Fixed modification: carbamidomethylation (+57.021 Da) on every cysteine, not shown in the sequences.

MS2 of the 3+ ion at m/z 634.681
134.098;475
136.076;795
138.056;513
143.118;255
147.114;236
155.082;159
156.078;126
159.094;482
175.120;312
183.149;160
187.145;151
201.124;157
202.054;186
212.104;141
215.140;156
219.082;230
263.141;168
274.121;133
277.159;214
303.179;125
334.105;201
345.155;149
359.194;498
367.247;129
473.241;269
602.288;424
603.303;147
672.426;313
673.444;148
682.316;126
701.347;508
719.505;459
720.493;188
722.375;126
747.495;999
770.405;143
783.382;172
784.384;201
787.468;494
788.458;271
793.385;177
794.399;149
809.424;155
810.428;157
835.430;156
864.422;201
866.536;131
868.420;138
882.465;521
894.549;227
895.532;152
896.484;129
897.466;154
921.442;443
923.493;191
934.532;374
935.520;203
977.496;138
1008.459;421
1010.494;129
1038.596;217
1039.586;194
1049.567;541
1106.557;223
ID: PIRPIGIFSGYVENPDK (99%)
PTMs: none; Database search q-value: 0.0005; Protein match: Acyl-coenzyme A synthetase ACSM2B, mitochondrial (ACSM2B, Q68CK6); Protein positions: 416-432
Assigned peaks:
imm. Y: 136.076
y1+: 147.114
b3-H2O++: 175.120
a2+: 183.149
y3+: 359.194
b3+: 367.247
y4+: 473.241
y5+: 602.288
y6+: 701.347
b7+: 747.495
y7+: 864.422
b8+: 894.549
y8+: 921.442
y9+: 1008.459
b10+: 1038.596

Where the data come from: The biological material was derived from Homo sapiens. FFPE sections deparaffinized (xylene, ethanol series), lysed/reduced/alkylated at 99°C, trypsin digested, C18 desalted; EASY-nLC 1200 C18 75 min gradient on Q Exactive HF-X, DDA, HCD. Conditions of this sample: material: kidney biopsy, formalin-fixed paraffin-embedded; clinical group: focal segmental glomerulosclerosis (children). The proteins had been digested by trypsin. Ion dissociation was performed by HCD.